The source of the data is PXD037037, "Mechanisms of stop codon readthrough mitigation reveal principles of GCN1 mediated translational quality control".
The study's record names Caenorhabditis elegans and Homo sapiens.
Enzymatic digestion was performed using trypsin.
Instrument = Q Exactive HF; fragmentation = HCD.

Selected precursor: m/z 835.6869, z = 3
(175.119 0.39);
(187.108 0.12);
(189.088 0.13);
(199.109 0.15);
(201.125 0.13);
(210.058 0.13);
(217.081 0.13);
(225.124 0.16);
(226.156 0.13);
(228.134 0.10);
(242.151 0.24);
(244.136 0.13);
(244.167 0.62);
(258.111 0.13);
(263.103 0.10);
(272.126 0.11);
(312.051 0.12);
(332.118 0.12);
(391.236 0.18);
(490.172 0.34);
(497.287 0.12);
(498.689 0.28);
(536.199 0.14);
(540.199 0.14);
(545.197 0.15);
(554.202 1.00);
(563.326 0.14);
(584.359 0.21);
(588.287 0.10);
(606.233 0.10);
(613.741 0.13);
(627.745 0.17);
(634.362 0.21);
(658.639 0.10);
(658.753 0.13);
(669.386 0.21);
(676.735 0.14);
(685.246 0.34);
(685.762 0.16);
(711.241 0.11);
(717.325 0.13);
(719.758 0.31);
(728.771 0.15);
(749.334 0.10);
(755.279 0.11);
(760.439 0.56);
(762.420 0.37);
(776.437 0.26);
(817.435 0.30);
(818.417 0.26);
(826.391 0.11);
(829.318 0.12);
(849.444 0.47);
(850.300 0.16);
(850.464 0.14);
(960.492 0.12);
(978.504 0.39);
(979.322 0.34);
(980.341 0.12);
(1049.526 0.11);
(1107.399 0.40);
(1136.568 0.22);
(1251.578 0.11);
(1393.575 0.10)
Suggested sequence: SEDHHDEEQFDSAESGAAATFPK
ID confidence: 0.99
Mods: none; Chemical formula: C105H149N29O43; Monoisotopic mass: 2504.0364 Da; Explained intensity: 55%; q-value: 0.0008; Protein match: Eukaryotic translation initiation factor 5A-1 (iff-1, P34563); Position in protein: 2-24
Interpreted peaks: 554.202 b9^2+, 244.167 y2, 849.444 y9, 1107.399 b9, 978.504 y10, 762.420 y8, 490.172 b8^2+, 979.322 b8, 685.246 b11^2+, 719.758 b12-H2O^2+, 1136.568 y12, 634.362 y6, 391.236 y3, 627.745 b10^2+, 850.300 b7, 545.197 b9-H2O^2+, 728.771 b12^2+, 676.735 b11-NH3^2+, 563.326 y5, 189.088 a2, 258.111 int. EQ, 217.081 b2, 226.156 y2-H2O, 960.492 y10-H2O, 1251.578 y13, 755.279 b13-H2O^2+, 1049.526 y11, 263.103 int. FD, 606.233 b5